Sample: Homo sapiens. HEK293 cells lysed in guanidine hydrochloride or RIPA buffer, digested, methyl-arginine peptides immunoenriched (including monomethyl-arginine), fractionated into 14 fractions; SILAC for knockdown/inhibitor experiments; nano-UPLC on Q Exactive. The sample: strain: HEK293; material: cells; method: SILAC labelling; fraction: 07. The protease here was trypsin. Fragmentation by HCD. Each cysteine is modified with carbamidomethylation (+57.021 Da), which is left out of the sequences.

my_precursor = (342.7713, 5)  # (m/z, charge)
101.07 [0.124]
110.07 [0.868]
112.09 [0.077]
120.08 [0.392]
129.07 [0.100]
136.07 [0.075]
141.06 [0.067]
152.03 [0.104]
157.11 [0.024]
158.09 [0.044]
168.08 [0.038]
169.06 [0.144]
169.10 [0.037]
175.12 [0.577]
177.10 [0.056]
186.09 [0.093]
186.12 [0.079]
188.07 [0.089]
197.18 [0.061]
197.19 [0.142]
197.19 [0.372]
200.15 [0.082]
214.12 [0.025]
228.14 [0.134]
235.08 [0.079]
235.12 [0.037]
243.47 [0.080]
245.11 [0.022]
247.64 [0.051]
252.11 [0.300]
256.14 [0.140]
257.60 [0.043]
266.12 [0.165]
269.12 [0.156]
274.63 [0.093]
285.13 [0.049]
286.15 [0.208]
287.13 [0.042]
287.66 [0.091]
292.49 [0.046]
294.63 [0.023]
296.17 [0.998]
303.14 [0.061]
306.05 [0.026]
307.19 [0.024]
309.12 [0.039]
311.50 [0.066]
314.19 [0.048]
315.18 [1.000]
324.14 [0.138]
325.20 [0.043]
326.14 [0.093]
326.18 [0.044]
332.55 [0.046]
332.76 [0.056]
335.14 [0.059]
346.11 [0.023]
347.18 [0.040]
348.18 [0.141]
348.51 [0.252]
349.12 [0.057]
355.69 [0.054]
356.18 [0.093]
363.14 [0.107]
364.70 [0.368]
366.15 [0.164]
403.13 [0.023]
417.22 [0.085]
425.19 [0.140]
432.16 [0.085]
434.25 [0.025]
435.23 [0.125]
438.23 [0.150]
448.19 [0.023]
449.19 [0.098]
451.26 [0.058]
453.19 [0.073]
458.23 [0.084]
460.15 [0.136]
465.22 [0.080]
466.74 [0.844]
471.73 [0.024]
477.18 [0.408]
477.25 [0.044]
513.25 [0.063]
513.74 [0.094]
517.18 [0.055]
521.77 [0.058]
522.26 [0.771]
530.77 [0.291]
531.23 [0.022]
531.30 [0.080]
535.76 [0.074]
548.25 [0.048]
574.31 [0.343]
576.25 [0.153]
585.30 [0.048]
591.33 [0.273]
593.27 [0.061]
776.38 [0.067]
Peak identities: 101.07 = immonium Q | 110.07 = immonium H | 112.09 = immonium R-17 | 120.08 = immonium F | 136.07 = immonium Y | 157.11 = y1-18 | 158.09 = a2 | 168.08 = b2-18 | 169.06 = b2-17 | 175.12 = y1 | 186.09 = b2 | 186.12 = int. NV-28 | 214.12 = int. NV | 235.12 = int. HP | 243.47 = y5^3 | 247.64 = y3^2 | 252.11 = int. NH | 285.13 = int. FH | 287.66 = y4-17^2 | 292.49 = y6^3 | 296.17 = y4^2 | 311.50 = y7^3 | 314.19 = y2-17 | 356.18 = y5-17^2 | 364.70 = y5^2 | 366.15 = int. NHN | 417.22 = int. PYR | 438.23 = y6^2 | 458.23 = y7-17^2 | 465.22 = int. NHNV | 466.74 = y7^2 | 477.25 = y3-17 | 522.26 = y8-17^2 | 530.77 = y8^2 | 574.31 = y4-17 | 591.33 = y4
Proposed sequence: GQNHNVQGFHPYRR (almost certain, 99%)
Formula: C74H108N28O20
Calculated mass: 1708.8295 Da
Error: -5.5 ppm
Matched intensity: 55%
Order not shown by the fragments: G1-Q2, N3-V6, Y12-R13